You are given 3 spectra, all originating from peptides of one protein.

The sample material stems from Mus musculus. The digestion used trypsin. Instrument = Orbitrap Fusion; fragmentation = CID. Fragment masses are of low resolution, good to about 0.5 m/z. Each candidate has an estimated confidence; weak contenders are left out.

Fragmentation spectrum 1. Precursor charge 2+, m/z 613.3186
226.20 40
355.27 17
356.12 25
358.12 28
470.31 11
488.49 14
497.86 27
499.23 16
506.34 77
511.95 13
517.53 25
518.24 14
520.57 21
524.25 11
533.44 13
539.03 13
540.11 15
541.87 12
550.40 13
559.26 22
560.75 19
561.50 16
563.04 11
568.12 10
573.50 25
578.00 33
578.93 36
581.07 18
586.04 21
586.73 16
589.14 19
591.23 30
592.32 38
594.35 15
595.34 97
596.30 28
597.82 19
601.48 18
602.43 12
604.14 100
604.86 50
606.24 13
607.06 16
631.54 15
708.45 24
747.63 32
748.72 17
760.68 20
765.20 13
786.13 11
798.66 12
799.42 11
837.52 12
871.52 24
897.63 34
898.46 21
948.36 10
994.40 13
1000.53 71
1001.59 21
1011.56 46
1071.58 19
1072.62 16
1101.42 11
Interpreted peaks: 226.20 is y2, 355.27 is y3, 518.24 is y4, 631.54 is y5, 897.63 is y7, 1011.56 is y8, 506.34 is y8²⁺, 563.04 is y9²⁺, 595.34 is b5, 708.45 is b6, 871.52 is b7, 1000.53 is b8, 1071.58 is b9, 604.14 is parent-H2O²⁺, 596.30 is b5 isotope, 898.46 is y7 isotope, 1001.59 is b8 isotope, 1072.62 is b9 isotope
What it could be: {"TLNHEIYEAK(+8)": "high"}

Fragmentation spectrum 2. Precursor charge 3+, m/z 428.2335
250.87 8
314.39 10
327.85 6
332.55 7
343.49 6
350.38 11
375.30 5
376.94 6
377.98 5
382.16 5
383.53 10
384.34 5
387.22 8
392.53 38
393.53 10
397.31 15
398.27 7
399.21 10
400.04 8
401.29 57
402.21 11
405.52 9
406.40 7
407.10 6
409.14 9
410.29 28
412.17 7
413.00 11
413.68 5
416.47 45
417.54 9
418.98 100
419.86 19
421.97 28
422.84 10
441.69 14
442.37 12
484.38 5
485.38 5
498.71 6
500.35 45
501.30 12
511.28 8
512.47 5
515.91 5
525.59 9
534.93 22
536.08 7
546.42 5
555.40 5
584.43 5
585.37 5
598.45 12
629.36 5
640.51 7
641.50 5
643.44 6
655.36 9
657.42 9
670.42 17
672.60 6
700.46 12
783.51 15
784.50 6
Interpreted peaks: 314.39 is y2, 401.29 is y3, 500.35 is y4, 250.87 is y4²⁺, 397.31 is b3, 598.45 is b6, 655.36 is b7, 783.51 is b8, 392.53 is b8²⁺, 402.21 is y3 isotope, 501.30 is y4 isotope, 784.50 is b8 isotope
What it could be: {"K(+8)FIGGSGQVSER(+10)": "high"}

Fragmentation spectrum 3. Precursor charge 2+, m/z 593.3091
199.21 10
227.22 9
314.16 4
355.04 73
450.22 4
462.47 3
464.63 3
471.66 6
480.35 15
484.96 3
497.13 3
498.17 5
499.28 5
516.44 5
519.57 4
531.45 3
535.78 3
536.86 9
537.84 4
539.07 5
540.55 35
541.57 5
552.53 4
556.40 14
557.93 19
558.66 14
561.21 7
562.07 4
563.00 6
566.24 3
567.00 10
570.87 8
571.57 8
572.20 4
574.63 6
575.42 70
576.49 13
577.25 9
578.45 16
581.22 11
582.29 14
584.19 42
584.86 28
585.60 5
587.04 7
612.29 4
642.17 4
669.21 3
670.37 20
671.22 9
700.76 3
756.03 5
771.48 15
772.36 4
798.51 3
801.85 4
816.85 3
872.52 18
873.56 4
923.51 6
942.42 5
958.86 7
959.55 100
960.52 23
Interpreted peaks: 556.40 is y5, 670.37 is y6, 771.48 is y7, 959.55 is y9, 480.35 is y9²⁺, 536.86 is y10²⁺, 227.22 is b2, 516.44 is b5, 942.42 is y9-NH3, 199.21 is a2, 872.52 is y8 or b9, 584.19 is parent-H2O²⁺, 671.22 is y6 isotope, 772.36 is y7 isotope, 960.52 is y9 isotope
What it could be: {"IISTTNGGQER(+10)": "high"}

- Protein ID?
  Amine oxidase [flavin-containing] B (Maob, Q8BW75).

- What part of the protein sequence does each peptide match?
  IISTTNGGQER (198-208), KFIGGSGQVSER (209-220), TLNHEIYEAK (249-258).

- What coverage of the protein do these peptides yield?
  Of the 520 residues in the protein, the peptides cover 33, or 6%.